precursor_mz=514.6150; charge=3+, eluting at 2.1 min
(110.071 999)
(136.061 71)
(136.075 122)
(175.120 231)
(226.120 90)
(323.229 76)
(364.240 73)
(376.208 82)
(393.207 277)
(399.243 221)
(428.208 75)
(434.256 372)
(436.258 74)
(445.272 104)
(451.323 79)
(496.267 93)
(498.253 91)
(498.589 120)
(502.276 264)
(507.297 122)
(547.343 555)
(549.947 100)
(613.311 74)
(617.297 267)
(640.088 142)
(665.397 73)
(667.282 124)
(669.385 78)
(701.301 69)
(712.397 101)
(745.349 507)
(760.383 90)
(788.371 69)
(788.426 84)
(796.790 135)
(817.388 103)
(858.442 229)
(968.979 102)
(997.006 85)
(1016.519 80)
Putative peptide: (tmtpro)-ELHLQDNNVR (99%)
Modifications: a TMTpro tag on the N-terminus | Error: -3.3 ppm | Matched intensity: 56% | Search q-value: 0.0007
Ion assignments:
immonium H 110.07
y1 175.12
b4++ 399.24
b1 434.26
y8++ 498.25
y4 502.28
b2 547.34
y5 617.30
y6 745.35
y7 858.44

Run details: Sample from Homo sapiens. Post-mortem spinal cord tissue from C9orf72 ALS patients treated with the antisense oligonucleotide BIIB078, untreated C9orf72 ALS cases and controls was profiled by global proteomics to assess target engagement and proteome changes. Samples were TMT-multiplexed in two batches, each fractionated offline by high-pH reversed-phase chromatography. Experimental condition: run type: fraction series; material: spinal cord tissue; extract: high-pH reversed-phase peptide fraction; fraction: 54. Enzyme used for proteolysis: trypsin. Instrument = Orbitrap Astral; fragmentation = HCD.